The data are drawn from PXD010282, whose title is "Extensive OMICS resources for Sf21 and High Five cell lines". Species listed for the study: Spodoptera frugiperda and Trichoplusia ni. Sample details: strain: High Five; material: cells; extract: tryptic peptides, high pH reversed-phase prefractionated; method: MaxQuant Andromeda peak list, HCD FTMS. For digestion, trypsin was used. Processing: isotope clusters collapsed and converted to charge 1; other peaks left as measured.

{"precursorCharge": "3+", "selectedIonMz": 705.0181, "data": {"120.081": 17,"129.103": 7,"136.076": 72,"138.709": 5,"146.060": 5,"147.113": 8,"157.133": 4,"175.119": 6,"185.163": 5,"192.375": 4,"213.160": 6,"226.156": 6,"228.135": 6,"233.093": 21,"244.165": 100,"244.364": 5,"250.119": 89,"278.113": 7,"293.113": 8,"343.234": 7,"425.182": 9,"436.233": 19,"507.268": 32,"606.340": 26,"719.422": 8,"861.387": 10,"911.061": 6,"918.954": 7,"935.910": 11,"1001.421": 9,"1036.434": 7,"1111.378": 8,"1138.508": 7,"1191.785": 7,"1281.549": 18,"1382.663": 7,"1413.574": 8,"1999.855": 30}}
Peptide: NYFVAHNEYYEQVLVPK - highly likely
Backbone bonds with an ion: 5 of 16
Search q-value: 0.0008
Residues the ladder does not order: N1-Y2, V4-L14
Ion assignments:
- 147.113: y1 +K
- 244.165: y2 +P
- 343.234: y3 +V
- 278.113: b2 +NY
- 425.182: b3 +F
- 129.103: y1-H2O
- 226.156: y2-H2O
- 1413.574: b11-NH3
- 250.119: a2
- 185.163: int(VL-CO)
- 213.160: int(VL)
- 228.135: int(QV)
- 293.113: int(EY)
- 120.081: Imm-F
- 136.076: Imm-Y